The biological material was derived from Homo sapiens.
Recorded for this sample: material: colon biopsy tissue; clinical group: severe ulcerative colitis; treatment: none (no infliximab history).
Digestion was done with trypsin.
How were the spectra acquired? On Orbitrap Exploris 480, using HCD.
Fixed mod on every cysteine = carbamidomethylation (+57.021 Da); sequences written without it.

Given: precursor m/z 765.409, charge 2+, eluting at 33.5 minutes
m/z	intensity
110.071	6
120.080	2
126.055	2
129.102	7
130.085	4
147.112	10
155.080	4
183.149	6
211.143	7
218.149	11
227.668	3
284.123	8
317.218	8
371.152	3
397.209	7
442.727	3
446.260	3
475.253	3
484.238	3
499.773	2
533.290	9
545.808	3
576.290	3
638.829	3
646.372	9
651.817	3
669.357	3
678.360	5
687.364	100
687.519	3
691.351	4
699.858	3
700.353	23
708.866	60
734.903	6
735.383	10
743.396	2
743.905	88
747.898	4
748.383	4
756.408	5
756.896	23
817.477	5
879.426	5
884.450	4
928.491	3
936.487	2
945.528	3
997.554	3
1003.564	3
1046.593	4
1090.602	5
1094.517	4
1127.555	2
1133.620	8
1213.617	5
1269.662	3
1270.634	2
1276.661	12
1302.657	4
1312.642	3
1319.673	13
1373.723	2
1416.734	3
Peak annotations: 147.112 -> y_1, 218.149 -> y_2, 317.218 -> y_3, 446.260 -> y_4, 533.290 -> y_5, 646.372 -> y_6, 817.477 -> y_7, 945.528 -> y_8, 1046.593 -> y_9, 1133.620 -> y_10, 1319.673 -> y_12, 1416.734 -> y_13, 708.866 -> y_13++, 211.143 -> b_2, 397.209 -> b_4, 484.238 -> b_5, 884.450 -> b_8, 442.727 -> b_8++, 1213.617 -> b_11, 129.102 -> y_1-H2O, 130.085 -> y_1-NH3, 1302.657 -> y_12-NH3, 699.858 -> y_13-H2O++, 700.353 -> y_13-NH3++, 183.149 -> a_2, 756.408 -> precursor-H2O++, 756.896 -> precursor-NH3++, 155.080 -> internal PG, 284.123 -> internal PGE
Sequences that fit:
1. IPGESTQK(carb)LSEVAK - 90%
Chemical formula: C65H112N18O24
Calculated monoisotopic mass: 1528.8097 Da
Share of listed intensity explained: 45%
Backbone bonds with an ion: 12 of 13
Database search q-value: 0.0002
Species: Homo sapiens
Precursor neutral mass: 1528.803 Da
Order not shown by the fragments: G3-E4